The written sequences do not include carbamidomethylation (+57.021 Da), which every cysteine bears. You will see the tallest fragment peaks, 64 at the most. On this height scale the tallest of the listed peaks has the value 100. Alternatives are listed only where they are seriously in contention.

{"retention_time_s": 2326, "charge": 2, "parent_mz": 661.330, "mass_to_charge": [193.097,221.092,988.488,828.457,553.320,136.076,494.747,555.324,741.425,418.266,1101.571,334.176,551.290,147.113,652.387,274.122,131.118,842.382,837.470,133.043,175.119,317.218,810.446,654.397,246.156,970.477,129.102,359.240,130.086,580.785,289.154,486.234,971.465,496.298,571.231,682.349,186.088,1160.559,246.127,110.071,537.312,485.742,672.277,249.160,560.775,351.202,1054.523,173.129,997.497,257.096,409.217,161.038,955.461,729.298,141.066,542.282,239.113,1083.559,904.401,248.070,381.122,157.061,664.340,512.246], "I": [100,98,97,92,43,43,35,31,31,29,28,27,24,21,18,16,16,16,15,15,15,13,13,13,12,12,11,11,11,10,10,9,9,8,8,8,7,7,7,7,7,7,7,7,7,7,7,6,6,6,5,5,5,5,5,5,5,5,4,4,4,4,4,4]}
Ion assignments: y1 (147.113), y3 (317.218), y4 (418.266), y5 (555.324), y6 (654.397), y7 (741.425), y8 (828.457), y9 (988.488), y9^2 (494.747), y10 (1101.571), y10^2 (551.290), b2 (221.092), b3 (334.176), b8 (904.401), y1-18 (129.102), y1-17 (130.086), y5-18 (537.312), y8-18 (810.446), y9-18 (970.477), y9-17 (971.465), y9-18^2 (485.742), y9-17^2 (486.234), y10-18 (1083.559), y10-18^2 (542.282), a2 (193.097), int HT (239.113), int LC-28 (246.127), int CS (248.070), int LC (274.122), int HTGI (409.217), immonium H (110.071), immonium C(cam) (133.043), immonium Y (136.076)
Candidates, best first: {"GYLCSSVHTGIK": "confident"}
Species: Phaffia rhodozyma
Observed mass: 1320.645 Da
Order taken from the database: G1-Y2, G10-I11

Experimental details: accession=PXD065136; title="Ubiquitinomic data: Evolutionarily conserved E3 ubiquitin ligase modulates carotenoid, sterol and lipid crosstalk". The biological material was derived from Phaffia rhodozyma. The peptides come from proteins digested with trypsin. MS2 spectra: HCD, acquired on Q Exactive HF-X.